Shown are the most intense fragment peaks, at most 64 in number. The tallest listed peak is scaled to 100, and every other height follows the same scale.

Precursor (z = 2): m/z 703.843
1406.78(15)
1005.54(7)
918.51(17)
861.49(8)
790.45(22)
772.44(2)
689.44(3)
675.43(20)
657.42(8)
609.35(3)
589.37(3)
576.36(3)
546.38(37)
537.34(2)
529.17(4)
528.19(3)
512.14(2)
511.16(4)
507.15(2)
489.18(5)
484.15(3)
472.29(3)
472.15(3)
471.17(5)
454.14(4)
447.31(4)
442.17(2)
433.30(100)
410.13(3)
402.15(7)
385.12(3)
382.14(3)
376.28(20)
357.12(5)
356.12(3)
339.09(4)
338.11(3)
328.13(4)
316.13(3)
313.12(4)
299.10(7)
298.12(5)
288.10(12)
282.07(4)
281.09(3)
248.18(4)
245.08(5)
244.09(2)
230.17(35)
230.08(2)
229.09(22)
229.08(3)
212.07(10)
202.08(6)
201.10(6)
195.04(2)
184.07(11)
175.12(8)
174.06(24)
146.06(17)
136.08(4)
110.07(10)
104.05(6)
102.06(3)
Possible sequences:
1) [+42.0106]-MNNSGADEIGK[+229.1629] - 99%
Modified residues: acetylation on the N-terminus and a TMT 6/10/11-plex tag on K11
Chemical formula: C54[13C]4H96N15[15N]O22S
Share of listed intensity explained: 75%
Bonds covered: 10 of 10
Protein match: DAZ-associated protein 1 (DAZAP1, Q96EP5)
Protein's organism: Homo sapiens
Neutral mass: 1405.671 Da
Explained peaks: imm. E at 102.06 | imm. M at 104.05 | a1 at 146.06 | b1 at 174.06 | internal NS-H2O at 184.07 | internal NN-CO at 201.10 | internal NS at 202.08 | internal NN at 229.09 | intact tag at 230.17 | internal GAD at 244.09 | internal DE at 245.08 | b2 at 288.10 | internal NNS-H2O at 298.12 | internal NNS at 316.13 | y1 at 376.28 | b3-NH3 at 385.12 | b3 at 402.15 | y2 at 433.30 | b4-H2O at 471.17 | b4-NH3 at 472.15 | b4 at 489.18 | b5-H2O at 528.19 | b5-NH3 at 529.17 | y3 at 546.38 | y4-H2O at 657.42 | y4 at 675.43 | y5-H2O at 772.44 | y5 at 790.45 | y6 at 861.49 | y7 at 918.51 | y8 at 1005.54

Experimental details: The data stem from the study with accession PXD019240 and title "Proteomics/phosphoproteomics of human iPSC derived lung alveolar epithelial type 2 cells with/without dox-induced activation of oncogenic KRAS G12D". The sample derives from Homo sapiens. Sample conditions: strain: iPSC line with NKX2-1 GFP and SFTPC tdTomato reporters; material: iPSC-derived alveolar epithelial type 2 cells; genotype: doxycycline-inducible KRAS G12D in AAVS1; extract: whole proteome; tmt mix: doxycycline vs vehicle. The protease here was trypsin. Acquisition was done on Q Exactive HF-X. Peaks come from MaxQuant's processed lists, in which most multiply charged fragments are given as 1+.